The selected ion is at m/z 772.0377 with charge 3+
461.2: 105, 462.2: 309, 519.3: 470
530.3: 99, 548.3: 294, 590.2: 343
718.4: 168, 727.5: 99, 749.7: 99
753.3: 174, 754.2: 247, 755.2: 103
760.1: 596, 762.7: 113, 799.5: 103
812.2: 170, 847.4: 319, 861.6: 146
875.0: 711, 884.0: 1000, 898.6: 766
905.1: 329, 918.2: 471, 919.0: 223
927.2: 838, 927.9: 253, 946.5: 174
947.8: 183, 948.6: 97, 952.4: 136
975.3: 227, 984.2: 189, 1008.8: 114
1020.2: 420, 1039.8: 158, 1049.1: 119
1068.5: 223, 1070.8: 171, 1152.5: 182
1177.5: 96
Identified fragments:
mz,ion
884.0,y16^2
898.6,b17^2
519.3,y4
1020.2,b19^2
590.2,y5
847.4,y7
462.2,y3
548.3,b5
927.9,y17^2
984.2,y18^2
1152.5,b11
946.5,y8
718.4,y6
952.4,b9
461.2,b4
530.3,b5-H2O
Proposed sequence: FAELSPGSYTVSEVEQAGWTR (0.99)
Modified residues: none | Calculated monoisotopic mass: 2313.0913 Da | Mass error: -0.0 ppm | Explained intensity: 47% | Backbone bonds with an ion: 12 of 20 | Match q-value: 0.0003 | Precursor neutral mass: 2313.091 Da | Order not shown by the fragments: F1-E3, P6-Y9, T10-V11, S12-E13, T20-R21

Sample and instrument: Experimental condition: run type: fraction series; organism: Methanosaeta and Candidatus Velamenicoccus archaeovorus (enrichment culture); material: cells; medium: methanogenic medium with limonene as carbon source; fraction: gel slice 02. The proteins underwent trypsin digestion. The mass spectrometer used was LTQ Orbitrap Velos, with CID as the fragmentation method. MS2 resolution: low (0.5 m/z tolerance).